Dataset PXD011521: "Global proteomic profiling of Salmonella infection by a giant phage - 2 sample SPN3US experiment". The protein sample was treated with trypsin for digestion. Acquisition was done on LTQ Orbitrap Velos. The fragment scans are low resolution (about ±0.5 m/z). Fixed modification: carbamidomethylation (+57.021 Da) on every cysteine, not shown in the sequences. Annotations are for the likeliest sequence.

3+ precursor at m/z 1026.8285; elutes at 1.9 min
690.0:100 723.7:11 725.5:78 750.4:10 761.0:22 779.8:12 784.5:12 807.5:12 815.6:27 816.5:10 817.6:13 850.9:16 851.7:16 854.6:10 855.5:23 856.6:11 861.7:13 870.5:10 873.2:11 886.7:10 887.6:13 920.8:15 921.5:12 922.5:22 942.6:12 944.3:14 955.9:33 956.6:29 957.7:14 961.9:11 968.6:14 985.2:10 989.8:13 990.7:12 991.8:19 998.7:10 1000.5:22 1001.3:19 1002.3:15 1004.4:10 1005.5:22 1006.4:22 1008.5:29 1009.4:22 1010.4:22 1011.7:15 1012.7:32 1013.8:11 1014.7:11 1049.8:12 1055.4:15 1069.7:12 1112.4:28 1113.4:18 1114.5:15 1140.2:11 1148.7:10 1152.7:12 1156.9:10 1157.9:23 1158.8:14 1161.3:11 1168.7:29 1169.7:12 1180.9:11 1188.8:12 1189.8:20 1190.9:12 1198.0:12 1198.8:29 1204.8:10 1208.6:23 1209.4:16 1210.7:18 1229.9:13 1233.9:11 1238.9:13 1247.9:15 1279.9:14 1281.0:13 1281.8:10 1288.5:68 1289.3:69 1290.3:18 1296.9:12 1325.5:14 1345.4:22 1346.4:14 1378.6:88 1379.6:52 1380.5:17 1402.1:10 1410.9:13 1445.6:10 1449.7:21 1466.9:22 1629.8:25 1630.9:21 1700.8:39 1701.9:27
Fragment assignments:
* 750.4 = y6
* 807.5 = y7 +G
* 922.5 = y8 +D
* 1152.7 = y10 +ET
* 1378.6 = y12 +PE
* 690.0 = y12(2+)
* 1449.7 = y13 +A
* 725.5 = y13(2+)
* 761.0 = y14(2+) +A
* 817.6 = y15(2+) +L
* 955.9 = y17(2+) +NY
* 1012.7 = y18(2+) +I
* 784.5 = b7
* 855.5 = b8 +A
* 942.6 = b9 +S
* 1055.4 = b10 +L
* 1168.7 = b11 +I
* 1445.6 = b13 +NY
* 1629.8 = b15 +LA
* 815.6 = b15(2+)
* 1700.8 = b16 +A
* 850.9 = b16(2+)
* 1238.9 = b23(2+)
* 1466.9 = b27(2+)
* 1229.9 = y22(2+) or b23-H2O(2+)
* 856.6 = b8+i
* 1169.7 = b11+i
* 1379.6 = y12+i
* 1630.9 = b15+i
* 1701.9 = b16+i
What it could be: {"AIYDSAYASLINYLAAPEETDGFDDLIK": 0.99}
Theoretical neutral mass: 3077.4757 Da; Intensity explained: 42%; Cleavages seen: 15 of 27; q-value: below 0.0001; Residues the ladder does not order: A1-Y7, N12-Y13, P17-E18, E19-T20, D24-I27